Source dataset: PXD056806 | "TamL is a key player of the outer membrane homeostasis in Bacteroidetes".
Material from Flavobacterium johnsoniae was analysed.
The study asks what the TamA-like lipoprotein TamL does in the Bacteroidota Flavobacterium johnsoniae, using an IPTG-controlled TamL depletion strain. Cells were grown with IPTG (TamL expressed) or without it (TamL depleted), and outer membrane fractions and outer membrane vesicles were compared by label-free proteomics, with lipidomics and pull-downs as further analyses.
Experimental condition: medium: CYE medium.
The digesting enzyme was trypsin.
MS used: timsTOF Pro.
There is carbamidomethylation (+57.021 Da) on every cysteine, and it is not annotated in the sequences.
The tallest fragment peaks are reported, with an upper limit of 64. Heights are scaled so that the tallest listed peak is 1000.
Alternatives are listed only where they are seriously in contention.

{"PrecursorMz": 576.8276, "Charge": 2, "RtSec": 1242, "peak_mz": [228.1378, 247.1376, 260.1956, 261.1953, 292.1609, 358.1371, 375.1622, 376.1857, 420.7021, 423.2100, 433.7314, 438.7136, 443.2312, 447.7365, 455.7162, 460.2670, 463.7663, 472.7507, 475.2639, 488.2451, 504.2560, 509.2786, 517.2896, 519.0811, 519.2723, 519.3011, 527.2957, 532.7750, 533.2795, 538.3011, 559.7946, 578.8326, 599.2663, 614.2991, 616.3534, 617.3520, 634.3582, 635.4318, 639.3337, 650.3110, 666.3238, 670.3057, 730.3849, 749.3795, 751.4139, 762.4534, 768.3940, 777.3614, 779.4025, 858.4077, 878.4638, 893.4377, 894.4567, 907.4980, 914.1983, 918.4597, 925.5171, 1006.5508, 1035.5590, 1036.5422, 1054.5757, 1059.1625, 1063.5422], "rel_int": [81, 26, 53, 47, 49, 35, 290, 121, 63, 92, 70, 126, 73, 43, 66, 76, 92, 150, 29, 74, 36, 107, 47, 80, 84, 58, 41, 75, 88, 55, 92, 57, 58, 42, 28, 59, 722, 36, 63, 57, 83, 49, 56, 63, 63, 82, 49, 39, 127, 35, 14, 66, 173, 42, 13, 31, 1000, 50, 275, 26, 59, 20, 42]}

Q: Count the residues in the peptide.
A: Length: 9 residues.

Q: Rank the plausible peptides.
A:
- VQYKPNYIK, probability 99%

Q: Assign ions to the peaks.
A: b2 = 228.1378, y2 = 260.1956, b7-NH3++ = 438.7136, b4 = 519.3011, y8++ = 527.2957, b5 = 616.3534, y5 = 634.3582, b6 = 730.3849, y6 = 762.4534, b7 = 893.4377, y7 = 925.5171, b8 = 1006.5508, y8-NH3 = 1036.5422

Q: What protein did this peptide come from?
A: Membrane protein YfhO (BKM63_13085, A0A1J7BRX5), residues 708 to 716 (other genes whose proteins hold it: 1).

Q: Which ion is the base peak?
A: Peak at m/z 925.5171, assigned y7: the last 7 residues (YKPNYIK), charge 1+.